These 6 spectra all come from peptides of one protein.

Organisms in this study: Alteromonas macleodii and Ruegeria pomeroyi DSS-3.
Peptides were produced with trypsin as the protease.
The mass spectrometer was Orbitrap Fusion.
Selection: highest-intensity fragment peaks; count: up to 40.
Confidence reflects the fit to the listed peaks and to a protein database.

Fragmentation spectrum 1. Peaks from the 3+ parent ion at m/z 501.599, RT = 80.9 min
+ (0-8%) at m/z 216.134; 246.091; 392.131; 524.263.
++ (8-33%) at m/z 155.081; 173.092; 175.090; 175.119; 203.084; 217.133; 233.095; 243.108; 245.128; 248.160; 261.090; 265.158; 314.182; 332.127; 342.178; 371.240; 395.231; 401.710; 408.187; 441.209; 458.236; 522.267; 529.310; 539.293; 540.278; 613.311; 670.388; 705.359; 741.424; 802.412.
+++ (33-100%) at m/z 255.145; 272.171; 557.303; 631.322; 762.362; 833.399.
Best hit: SKGANVIAMEMVPR - 99%
Peak assignments:
AM-CO internal 175.090
y1 175.119
AM internal 203.084
b2 216.134
ME-CO internal 233.095
GAN internal 243.108
b3-H2O 255.145
ME internal 261.090
y2 272.171
AME internal 332.127
GANV internal 342.178
y3 371.240
MEM internal 392.131
b5-NH3 441.209
b5 458.236
a6 529.310
b6-H2O 539.293
b6-NH3 540.278
b6 557.303
y5-H2O 613.311
y5 631.322
b7 670.388
b8 741.424
y6 762.362
y7 833.399

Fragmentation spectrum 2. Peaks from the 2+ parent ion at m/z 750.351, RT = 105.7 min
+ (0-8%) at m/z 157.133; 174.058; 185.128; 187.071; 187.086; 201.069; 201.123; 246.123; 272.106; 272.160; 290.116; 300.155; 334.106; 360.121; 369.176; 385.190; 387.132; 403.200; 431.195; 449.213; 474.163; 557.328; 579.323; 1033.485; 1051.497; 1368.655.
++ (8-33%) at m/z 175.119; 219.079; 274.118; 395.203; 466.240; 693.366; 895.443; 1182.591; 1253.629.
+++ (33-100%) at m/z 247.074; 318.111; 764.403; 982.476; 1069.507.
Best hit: MDALSSMANIAGYR - 99%
Peak assignments:
AL-CO internal 157.133
y1 175.119
AL internal 185.128
DA internal 187.071
LS internal 201.123
a2 219.079
b2 247.074
ALS internal 272.160
a3 290.116
DAL internal 300.155
b3 318.111
y3 395.203
a4 403.200
b4 431.195
y4-NH3 449.213
y4 466.240
y5 579.323
y6 693.366
y7 764.403
y8 895.443
y9 982.476
y10-H2O 1051.497
y10 1069.507
y11 1182.591
y12 1253.629
y13 1368.655

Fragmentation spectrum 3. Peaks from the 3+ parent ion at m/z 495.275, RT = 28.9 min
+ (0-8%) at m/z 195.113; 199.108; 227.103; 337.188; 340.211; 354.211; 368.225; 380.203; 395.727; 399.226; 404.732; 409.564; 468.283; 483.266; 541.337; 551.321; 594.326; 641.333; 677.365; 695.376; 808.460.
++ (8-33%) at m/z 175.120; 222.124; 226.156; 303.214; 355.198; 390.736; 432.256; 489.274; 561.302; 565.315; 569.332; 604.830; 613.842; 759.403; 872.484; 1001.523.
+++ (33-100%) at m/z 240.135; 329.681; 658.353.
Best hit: EKPKELTPEEKR - 99%
Peak assignments:
y1 175.120
TP internal 199.108
KP internal 226.156
PE internal 227.103
b2-H2O 240.135
y2 303.214
y5++ 329.681
b3-H2O 337.188
b6-H2O++ 354.211
b3 355.198
y6++ 380.203
b7-H2O++ 404.732
y10+++ 409.564
y3 432.256
PKEL internal 468.283
precursor-H2O+++ 489.274
y4 561.302
y9++ 565.315
PKELT internal 569.332
b5-H2O 594.326
y10-H2O++ 604.830
y10++ 613.842
y5-NH3 641.333
y5 658.353
y6 759.403
b7-H2O 808.460
y7 872.484
y8 1001.523

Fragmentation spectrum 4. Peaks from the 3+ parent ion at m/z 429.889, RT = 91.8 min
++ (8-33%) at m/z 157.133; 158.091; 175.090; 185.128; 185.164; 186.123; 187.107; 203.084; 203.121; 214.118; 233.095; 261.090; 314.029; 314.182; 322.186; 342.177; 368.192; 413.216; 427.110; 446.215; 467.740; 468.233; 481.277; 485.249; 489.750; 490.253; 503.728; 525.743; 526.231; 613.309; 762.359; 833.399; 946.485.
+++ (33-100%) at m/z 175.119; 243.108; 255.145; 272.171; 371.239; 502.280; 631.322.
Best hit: GANVIAMEMVPR - 99%
Peak assignments:
IA-CO internal 157.133
y1-NH3 158.091
AM-CO internal 175.090
y1 175.119
IA internal 185.128
y3++ 186.123
AM internal 203.084
NV internal 214.118
ME-CO internal 233.095
b3 243.108
y2-NH3 255.145
ME internal 261.090
y2 272.171
a4 314.182
b4 342.177
y3 371.239
y4-NH3 485.249
y4 502.280
y5-H2O 613.309
y5 631.322
y6 762.359
y7 833.399
y8 946.485

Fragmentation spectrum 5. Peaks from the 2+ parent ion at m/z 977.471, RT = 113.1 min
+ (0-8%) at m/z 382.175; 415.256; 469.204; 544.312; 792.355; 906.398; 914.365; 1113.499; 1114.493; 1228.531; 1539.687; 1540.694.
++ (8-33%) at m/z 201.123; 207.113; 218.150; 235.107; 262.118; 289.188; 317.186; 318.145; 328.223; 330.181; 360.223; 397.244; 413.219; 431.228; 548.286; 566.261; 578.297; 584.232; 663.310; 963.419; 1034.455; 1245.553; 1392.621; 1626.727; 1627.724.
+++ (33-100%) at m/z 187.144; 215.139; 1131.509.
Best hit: TLISFFNPAGNEDGMAAAK - 99%
Peak assignments:
a2 187.144
y2-NH3 201.123
SF-CO internal 207.113
b2 215.139
y2 218.150
SF internal 235.107
FN internal 262.118
y3 289.188
b3 328.223
y4 360.223
SFF internal 382.175
b4-H2O 397.244
b4 415.256
PAGNE internal 469.204
b5-H2O 544.312
y6 548.286
y12++ 566.261
PAGNED internal 584.232
y7 663.310
y8 792.355
y9 906.398
y10 963.419
y11 1034.455
y12-H2O 1113.499
y12-H2O iso1 1114.493
y12 1131.509
y13-NH3 1228.531
y13 1245.553
y14 1392.621
y15 1539.687
y15 iso1 1540.694
y16 1626.727
y16 iso1 1627.724

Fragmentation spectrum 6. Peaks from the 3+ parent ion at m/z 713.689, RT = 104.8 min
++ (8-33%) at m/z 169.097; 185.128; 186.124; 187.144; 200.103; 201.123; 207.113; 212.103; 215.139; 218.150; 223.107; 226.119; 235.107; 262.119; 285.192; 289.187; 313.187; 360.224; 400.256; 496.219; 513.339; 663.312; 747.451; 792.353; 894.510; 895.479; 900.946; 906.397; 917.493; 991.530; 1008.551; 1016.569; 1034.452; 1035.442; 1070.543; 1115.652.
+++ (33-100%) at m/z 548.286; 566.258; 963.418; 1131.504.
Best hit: GKTLISFFNPAGNEDGMAAAK - 99%
Peak assignments:
b2-NH3 169.097
b2 186.124
TL-CO internal 187.144
y2-NH3 201.123
SF-CO internal 207.113
NP internal 212.103
TL internal 215.139
y2 218.150
PAG internal 226.119
SF internal 235.107
FN internal 262.119
y3 289.187
y4 360.224
b4 400.256
SFFN internal 496.219
b5 513.339
y6 548.286
y12++ 566.258
y7 663.312
y8 792.353
b8 894.510
y9 906.397
y10 963.418
b9-NH3 991.530
b9 1008.551
y11 1034.452
y12 1131.504

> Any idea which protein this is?
NAD(P) transhydrogenase subunit alpha (pntA, Q5LPM8, Ruegeria pomeroyi).

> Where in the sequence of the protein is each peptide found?
GKTLISFFNPAGNEDGMAAAK (88-108), TLISFFNPAGNEDGMAAAK (90-108), SKGANVIAMEMVPR (109-122), GANVIAMEMVPR (111-122), MDALSSMANIAGYR (129-142), EKPKELTPEEKR (389-400).

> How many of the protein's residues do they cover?
They account for 61 of the protein's 523 residues (12%).